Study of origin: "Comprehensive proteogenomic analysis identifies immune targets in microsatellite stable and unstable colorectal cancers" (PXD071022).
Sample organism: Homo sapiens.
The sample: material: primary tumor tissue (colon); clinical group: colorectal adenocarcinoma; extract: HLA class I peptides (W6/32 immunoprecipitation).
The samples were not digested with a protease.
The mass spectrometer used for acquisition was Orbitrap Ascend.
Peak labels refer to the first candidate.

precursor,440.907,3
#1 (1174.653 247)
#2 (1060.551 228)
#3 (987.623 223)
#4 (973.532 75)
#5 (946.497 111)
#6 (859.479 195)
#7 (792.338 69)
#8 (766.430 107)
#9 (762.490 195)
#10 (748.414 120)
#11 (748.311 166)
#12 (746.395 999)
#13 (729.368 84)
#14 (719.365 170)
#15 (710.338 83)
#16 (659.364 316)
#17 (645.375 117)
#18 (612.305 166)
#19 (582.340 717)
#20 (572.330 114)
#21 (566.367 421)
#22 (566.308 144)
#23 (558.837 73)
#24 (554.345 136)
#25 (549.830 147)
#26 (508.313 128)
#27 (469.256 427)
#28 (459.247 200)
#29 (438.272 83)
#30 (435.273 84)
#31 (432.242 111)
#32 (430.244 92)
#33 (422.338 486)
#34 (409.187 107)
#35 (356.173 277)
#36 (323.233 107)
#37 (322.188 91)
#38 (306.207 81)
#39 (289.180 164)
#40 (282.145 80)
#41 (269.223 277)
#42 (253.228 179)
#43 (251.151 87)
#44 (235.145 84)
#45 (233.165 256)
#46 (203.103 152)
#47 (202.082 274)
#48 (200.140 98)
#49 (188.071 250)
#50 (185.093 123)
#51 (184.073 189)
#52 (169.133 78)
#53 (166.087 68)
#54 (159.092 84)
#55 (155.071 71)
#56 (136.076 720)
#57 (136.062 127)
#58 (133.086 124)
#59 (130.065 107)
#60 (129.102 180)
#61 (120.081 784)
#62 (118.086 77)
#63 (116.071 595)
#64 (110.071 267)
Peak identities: y1 +F = 166.09 | y2 +R = 322.19 | y3 +H = 459.25 | y4 +I = 572.33 | y5 +S = 659.36 | y6 +S = 746.40 | y7 +I = 859.48 | y7 2+ = 430.24 | y8 +N = 973.53 | y9 +S = 1060.55 | y6-NH3 = 729.37 | a2 = 233.17 | imm(H) = 110.07 | imm(F) = 120.08
Proposed peptide: IFSNISSIHRF
Certainty: 0.99
Mods: none
Theoretical neutral mass: 1319.6986 Da
Share of listed intensity explained: 29%
Bond coverage: 9 of 10
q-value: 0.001
Protein: FYVE, RhoGEF and PH domain-containing protein 3 (FGD3, Q5JSP0)
Residues: 200-210
Measured neutral mass: 1319.699 Da